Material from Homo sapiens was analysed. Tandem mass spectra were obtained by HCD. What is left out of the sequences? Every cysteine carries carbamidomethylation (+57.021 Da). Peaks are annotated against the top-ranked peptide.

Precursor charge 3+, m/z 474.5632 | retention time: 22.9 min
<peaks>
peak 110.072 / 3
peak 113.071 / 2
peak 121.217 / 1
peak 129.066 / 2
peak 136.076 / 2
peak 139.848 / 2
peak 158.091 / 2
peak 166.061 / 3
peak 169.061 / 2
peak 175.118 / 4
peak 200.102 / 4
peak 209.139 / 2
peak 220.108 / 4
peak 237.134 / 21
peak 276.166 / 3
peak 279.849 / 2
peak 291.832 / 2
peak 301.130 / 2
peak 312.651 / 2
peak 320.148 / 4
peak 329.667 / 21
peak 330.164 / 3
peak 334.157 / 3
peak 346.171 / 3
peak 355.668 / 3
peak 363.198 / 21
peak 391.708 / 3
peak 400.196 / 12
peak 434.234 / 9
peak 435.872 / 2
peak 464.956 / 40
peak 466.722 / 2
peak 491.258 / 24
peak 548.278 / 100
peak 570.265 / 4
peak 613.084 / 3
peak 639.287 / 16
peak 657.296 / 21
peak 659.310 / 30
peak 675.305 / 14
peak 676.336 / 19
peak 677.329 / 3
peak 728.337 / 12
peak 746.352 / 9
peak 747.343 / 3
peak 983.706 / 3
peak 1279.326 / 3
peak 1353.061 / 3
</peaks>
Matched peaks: y1 at 175.118; y2 at 276.166; y3 at 363.198; y4 at 434.234; y5 at 491.258; y6 at 548.278; y7 at 676.336; b2 at 237.134; b3 at 400.196; b6 at 675.305; b7 at 746.352; y1-NH3 at 158.091; y3-NH3 at 346.171; y7-NH3 at 659.310; y7-H2O++ at 329.667; b5-H2O at 570.265; b6-H2O at 657.296; b7-H2O at 728.337; a2 at 209.139; GA internal at 129.066; AQ internal at 200.102; HY internal at 301.130; immonium H at 110.072; immonium Y at 136.076
Top candidate: VHYTSSAQGGASTR, probability 99%
Chemical formula: C58H92N20O22
Monoisotopic mass: 1420.6695 Da
Error: -1.2 ppm
Intensity explained: 75%
Cleavages seen: 10 of 13
Source protein: Lysophosphatidic acid receptor 2 (LPAR2, Q9HBW0)
Protein positions: 320-333
Species: Homo sapiens
Stretches of unproven order: V1-H2, T4-S6